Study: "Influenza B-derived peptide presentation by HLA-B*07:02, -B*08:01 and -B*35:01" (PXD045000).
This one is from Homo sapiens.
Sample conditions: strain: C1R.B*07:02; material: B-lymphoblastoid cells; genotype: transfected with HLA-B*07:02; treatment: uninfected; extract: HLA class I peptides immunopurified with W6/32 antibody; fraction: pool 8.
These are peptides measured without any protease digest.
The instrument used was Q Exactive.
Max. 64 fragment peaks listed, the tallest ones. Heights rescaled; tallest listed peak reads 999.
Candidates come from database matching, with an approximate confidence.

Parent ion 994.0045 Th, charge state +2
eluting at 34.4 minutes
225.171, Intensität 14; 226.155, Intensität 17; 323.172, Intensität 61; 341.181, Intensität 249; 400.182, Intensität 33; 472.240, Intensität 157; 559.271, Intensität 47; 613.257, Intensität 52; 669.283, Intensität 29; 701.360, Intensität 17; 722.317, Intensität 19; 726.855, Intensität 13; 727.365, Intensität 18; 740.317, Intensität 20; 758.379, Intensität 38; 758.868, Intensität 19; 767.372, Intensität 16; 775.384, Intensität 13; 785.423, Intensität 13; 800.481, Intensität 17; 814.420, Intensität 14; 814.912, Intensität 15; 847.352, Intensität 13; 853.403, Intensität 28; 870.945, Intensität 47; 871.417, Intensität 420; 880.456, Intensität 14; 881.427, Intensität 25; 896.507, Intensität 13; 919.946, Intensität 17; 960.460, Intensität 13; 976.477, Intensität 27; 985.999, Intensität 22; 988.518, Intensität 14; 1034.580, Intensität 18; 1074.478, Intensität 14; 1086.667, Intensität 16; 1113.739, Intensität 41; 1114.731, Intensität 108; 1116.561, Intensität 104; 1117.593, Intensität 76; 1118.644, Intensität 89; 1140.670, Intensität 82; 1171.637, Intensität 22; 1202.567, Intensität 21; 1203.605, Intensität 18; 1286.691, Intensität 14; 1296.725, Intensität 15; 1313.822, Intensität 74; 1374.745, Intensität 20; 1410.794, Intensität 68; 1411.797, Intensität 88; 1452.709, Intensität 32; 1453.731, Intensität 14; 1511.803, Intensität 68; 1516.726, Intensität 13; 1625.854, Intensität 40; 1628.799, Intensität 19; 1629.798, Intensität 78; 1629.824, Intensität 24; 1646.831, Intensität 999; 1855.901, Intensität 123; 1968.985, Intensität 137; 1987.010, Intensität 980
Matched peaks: {"y5": 613.257, "y7": 847.352, "y8": 960.460, "y9": 1074.478, "y10": 1202.567, "y12": 1452.709, "y12++": 726.855, "y13++": 775.384, "y14": 1646.831, "y15++": 881.427, "b2": 226.155, "b3": 341.181, "b7": 785.423, "b10": 1140.670, "b12": 1374.745, "b13": 1511.803, "b14": 1625.854, "b15++": 870.945, "b16": 1855.901, "y14-H2O": 1628.799, "y14-NH3": 1629.798, "y14-H2O++": 814.912, "b3-H2O": 323.172, "b8-NH3": 896.507, "b16-NH3++": 919.946}
Leading candidate: KPDPPHIKNLSFHNDDL
ID confidence: 99%
Not ruled out: -
Chemical formula: C89H135N25O27
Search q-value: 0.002
Organism: Homo sapiens
Neutral mass: 1985.994 Da
Residues the ladder does not order: K1-P2, H6-I7, S11-F12